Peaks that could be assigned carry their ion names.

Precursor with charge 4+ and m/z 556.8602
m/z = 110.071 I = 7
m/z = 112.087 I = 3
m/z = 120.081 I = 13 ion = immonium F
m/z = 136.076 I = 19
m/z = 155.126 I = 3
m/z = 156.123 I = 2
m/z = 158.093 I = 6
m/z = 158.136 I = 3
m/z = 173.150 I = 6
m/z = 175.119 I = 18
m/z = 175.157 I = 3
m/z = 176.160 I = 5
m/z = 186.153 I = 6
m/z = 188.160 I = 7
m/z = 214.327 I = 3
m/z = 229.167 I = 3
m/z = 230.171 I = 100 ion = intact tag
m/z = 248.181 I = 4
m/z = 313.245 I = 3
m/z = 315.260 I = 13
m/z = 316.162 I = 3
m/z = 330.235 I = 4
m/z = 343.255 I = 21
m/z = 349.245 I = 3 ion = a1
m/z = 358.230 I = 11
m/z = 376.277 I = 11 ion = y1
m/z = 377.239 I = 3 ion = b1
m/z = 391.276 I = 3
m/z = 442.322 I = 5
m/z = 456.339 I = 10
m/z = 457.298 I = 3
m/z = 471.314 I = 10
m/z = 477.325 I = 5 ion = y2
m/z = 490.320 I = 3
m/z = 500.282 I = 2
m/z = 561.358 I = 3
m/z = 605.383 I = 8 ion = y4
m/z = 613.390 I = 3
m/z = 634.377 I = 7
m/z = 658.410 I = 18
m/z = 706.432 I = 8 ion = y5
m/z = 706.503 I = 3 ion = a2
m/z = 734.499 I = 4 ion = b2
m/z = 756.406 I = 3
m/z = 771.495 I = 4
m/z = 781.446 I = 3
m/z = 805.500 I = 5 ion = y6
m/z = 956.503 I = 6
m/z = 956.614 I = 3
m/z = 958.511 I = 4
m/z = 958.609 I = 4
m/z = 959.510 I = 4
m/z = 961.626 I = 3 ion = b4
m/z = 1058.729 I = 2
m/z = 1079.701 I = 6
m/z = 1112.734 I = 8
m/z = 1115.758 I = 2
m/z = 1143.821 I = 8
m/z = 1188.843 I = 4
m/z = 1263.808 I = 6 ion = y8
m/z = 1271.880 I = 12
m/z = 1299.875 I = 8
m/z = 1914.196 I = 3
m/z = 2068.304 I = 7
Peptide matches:
  [+229.1629]-FK[+229.1629]LNTK[+229.1629]VTGATK[+229.1629], 99%
Error: -0.4 ppm
Explained intensity: 36%
Bond coverage: 8 of 11
Protein match: Dihydrolipoyl dehydrogenase, mitochondrial (DLD, P09622)
Neutral mass: 2223.412 Da
Stretches of unproven order: L3-N4, T5-K6, G9-A10

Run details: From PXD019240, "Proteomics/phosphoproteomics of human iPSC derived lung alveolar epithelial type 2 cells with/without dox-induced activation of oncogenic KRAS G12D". Sampled organism(s): Homo sapiens. Conditions of this sample: strain: iPSC line with NKX2-1 GFP and SFTPC tdTomato reporters; material: iPSC-derived alveolar epithelial type 2 cells; genotype: doxycycline-inducible KRAS G12D in AAVS1; extract: whole proteome; tmt mix: doxycycline vs vehicle. Proteolysis was carried out with trypsin. The spectra were recorded on Q Exactive HF-X. Note that fragments of known charge are reported as if singly charged.